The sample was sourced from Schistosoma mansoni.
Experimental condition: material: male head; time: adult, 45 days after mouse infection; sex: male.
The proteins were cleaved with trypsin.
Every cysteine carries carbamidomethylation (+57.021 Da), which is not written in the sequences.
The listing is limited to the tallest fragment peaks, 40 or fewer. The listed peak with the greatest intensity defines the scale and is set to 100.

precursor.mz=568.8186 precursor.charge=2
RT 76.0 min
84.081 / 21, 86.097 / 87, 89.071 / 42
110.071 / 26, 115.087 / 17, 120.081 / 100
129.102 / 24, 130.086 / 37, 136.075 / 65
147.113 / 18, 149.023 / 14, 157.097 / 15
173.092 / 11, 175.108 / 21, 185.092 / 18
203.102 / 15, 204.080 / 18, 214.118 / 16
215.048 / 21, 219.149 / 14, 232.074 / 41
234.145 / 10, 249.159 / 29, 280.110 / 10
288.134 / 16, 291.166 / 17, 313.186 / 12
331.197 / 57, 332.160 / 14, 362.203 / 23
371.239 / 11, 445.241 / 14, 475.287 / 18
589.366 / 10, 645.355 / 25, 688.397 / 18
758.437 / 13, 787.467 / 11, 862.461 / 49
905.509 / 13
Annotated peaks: 84.081 [imm K-NH3], 86.097 [imm L/I], 120.081 [imm F], 129.102 [y1-H2O], 130.086 [y1-NH3], 147.113 [y1], 175.108 [a2], 185.092 [b2-H2O], 203.102 [b2], 291.166 [y3], 313.186 [internal-VNV], 332.160 [b3-H2O], 362.203 [y4], 475.287 [y5], 688.397 [y7], 787.467 [y8]
Top candidate: TTFVNVIASGK
Probability correct: 0.99
Mods: none
Chemical formula: C51H85N13O16
Monoisotopic mass: 1135.6237 Da
Mass error: -0.9 ppm
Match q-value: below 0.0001
Measured neutral mass: 1135.623 Da
Residues whose order the peaks leave open: N5-V6, S9-G10
Another precursor seems to contribute: ACFISLNPSK, 2+, precursor 568.79. Ions: 232.074 [b2], 234.145 [y2], 331.197 [y3], 445.241 [y4], 645.355 [y6], 758.437 [y7], 905.509 [y8]